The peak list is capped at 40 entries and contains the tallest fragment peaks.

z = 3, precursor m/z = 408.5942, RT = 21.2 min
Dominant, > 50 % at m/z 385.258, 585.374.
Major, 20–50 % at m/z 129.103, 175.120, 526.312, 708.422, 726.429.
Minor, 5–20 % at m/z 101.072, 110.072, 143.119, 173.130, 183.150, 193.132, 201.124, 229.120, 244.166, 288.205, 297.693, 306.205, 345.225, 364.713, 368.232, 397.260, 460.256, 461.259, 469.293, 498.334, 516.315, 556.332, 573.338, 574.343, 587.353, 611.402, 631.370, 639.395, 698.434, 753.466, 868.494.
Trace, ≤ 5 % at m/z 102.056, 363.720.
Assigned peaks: {"y1": 175.120, "y2": 288.205, "y3": 385.258, "y3^2": 193.132, "y5": 585.374, "b4": 469.293, "b5": 526.312, "b6": 639.395, "b7": 726.429, "b7^2": 363.720, "y3-NH3": 368.232, "b7-H2O": 708.422, "a6": 611.402, "a7": 698.434, "internal LS-CO": 173.130, "internal LS": 201.124, "imm Q": 101.072}
Candidate: LRAQGLSIPLR, firm
Monoisotopic mass: 1222.7510 Da | Mass error: +8.0 ppm | Explained intensity: 67% | Bonds covered: 7 of 10 | Precursor neutral mass: 1222.761 Da

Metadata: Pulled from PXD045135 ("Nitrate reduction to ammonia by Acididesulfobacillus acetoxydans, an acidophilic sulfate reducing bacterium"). This sample is of Acididesulfobacillus acetoxydans origin. Experimental condition: strain: DSM 29876; material: cells; medium: anoxic basal medium with glycerol and yeast extract; time: mid-exponential phase; treatment: nitrate as electron acceptor (20 mM nitrate). The digestion used trypsin. Data were collected with HCD fragmentation on Orbitrap Exploris 480.